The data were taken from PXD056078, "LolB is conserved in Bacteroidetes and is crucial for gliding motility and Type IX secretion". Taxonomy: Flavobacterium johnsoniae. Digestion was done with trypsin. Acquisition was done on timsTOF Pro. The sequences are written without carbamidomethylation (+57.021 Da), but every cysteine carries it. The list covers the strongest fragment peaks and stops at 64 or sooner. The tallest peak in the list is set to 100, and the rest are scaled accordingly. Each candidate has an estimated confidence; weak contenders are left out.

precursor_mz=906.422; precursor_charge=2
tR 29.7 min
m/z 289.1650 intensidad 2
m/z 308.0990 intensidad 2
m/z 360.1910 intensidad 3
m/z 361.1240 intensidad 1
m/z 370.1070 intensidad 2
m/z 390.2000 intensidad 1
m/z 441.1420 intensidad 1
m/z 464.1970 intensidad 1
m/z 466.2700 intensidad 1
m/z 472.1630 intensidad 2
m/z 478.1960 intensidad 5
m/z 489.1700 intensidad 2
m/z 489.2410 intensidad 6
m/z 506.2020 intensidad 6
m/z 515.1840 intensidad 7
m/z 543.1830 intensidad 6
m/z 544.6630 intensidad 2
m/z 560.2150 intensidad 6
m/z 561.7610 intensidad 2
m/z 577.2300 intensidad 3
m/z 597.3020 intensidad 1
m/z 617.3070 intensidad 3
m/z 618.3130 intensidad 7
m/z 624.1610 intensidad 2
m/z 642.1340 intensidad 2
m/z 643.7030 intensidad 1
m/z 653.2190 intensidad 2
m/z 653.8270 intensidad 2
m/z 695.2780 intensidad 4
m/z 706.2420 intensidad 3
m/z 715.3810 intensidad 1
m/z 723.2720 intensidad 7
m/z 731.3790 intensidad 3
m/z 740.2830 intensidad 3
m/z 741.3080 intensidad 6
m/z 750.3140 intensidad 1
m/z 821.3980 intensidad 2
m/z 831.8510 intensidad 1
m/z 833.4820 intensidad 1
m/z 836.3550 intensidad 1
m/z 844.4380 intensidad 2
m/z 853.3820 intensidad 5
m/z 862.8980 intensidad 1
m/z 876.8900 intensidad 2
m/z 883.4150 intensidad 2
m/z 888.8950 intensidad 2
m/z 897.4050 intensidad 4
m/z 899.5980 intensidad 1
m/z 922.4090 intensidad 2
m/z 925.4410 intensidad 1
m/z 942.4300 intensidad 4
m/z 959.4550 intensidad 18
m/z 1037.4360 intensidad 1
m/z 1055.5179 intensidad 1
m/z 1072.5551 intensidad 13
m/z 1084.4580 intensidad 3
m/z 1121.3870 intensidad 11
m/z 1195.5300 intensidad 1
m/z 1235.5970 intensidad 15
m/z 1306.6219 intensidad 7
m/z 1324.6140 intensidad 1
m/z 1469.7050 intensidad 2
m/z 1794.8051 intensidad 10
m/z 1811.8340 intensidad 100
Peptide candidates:
1. GNGNYAYIDNIQEANR (99%)
Monoisotopic mass: 1810.8234 Da; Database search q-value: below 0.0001; Measured neutral mass: 1810.829 Da; Order not fixed by the main ion series: G1-N4, N10-I11, E13-A14, N15-R16
Annotated peaks: 289.1650 -> y2, 489.2410 -> y4, 617.3070 -> y5, 844.4380 -> y7, 959.4550 -> y8, 1072.5551 -> y9, 1235.5970 -> y10, 618.3130 -> y10²⁺, 1306.6219 -> y11, 653.8270 -> y11²⁺, 1469.7050 -> y12, 506.2020 -> b5, 577.2300 -> b6, 853.3820 -> b8, 1195.5300 -> b11, 942.4300 -> y8-NH3, 1055.5179 -> y9-NH3, 489.1700 -> b5-NH3, 560.2150 -> b6-NH3, 723.2720 -> b7-NH3, 836.3550 -> b8-NH3, 897.4050 -> p-H2O²⁺, 1811.8340 -> p